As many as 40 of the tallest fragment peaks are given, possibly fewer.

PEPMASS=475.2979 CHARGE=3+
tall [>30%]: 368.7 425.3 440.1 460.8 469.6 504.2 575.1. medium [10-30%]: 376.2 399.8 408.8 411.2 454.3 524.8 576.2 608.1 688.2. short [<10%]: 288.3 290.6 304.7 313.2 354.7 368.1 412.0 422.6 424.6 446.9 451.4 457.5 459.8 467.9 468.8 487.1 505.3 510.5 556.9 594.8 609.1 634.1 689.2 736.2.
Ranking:
- [TMT6plex]-QIHQIAQK[TMT6plex] (confidence 99%)
Formula: C58[13C]8H112N16[15N]2O16 | Calculated monoisotopic mass: 1422.8713 Da | Mass error: +0.4 ppm | Backbone bonds with an ion: 5 of 7 | Protein match: NF-kappa-B-repressing factor (Nkrf, Q8BY02) | Residues: 635-642 | Neutral mass: 1422.872 Da
Assignments: y1+ +K[TMT6plex] at 376.2, y2+ +Q at 504.2, y3+ +A at 575.1, y4+ +I at 688.2, y5++ +Q at 408.8, b3+ +[TMT6plex]-QIH at 608.1, b4+ +Q at 736.2, b4++ at 368.7, b5++ +I at 425.3, b6++ +A at 460.8, b7++ +Q at 524.8, y2+ M+1 at 505.3, y3+ M+1 at 576.2, b3+ M+1 at 609.1, y4+ M+1 at 689.2

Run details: Sample from Mus musculus. Enzyme used for proteolysis: trypsin. Fragmentation type: CID. Low-resolution MS/MS; allow 0.5 m/z on fragment masses.